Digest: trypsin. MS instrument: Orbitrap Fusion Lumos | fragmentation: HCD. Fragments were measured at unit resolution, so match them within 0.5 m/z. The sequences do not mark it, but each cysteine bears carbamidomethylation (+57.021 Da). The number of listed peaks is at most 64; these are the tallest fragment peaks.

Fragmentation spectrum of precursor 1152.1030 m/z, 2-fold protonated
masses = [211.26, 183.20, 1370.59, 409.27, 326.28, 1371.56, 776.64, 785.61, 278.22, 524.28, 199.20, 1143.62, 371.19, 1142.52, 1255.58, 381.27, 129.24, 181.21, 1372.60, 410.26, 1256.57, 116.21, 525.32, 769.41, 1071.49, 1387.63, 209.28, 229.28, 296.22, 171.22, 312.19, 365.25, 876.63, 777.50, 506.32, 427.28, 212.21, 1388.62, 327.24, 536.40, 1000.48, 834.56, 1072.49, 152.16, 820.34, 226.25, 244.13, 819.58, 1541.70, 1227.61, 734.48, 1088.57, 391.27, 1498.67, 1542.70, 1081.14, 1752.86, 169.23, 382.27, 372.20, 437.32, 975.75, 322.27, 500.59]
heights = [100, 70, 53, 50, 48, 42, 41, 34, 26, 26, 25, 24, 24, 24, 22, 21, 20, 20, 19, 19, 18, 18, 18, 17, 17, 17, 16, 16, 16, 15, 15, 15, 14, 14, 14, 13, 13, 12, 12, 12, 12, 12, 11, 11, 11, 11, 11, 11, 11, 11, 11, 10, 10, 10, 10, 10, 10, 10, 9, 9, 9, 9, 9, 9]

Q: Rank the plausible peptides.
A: VDRPTAECAAALDKAPLPTPLP
How sure: secure
Competing matches: none close

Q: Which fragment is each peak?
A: 116.21 (y1), 229.28 (y2), 326.28 (y3), 427.28 (y4), 524.28 (y5), 734.48 (y7), 371.19 (b3), 769.41 (b7), 1000.48 (b9), 1071.49 (b10), 1142.52 (b11), 1255.58 (b12), 1370.59 (b13), 1498.67 (b14), 785.61 (b15 2+), 211.26 (y2-H2O), 409.27 (y4-H2O), 506.32 (y5-H2O), 1227.61 (a12), 410.26 (y4-H2O M+1), 1072.49 (b10 M+1), 1256.57 (b12 M+1), 1371.56 (b13 M+1)

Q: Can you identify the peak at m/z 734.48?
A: m/z 734.48 is labelled y7, which refers to the last 7 residues (PLPTPLP), charge 1+.

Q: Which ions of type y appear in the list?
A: y1, y2, y3, y4, y5 and y7.

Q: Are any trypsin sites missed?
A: 1; cleavage was missed after K14.

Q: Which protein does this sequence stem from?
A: Uncharacterized lipoprotein YedD (yedD, P31063), residues 116 to 137.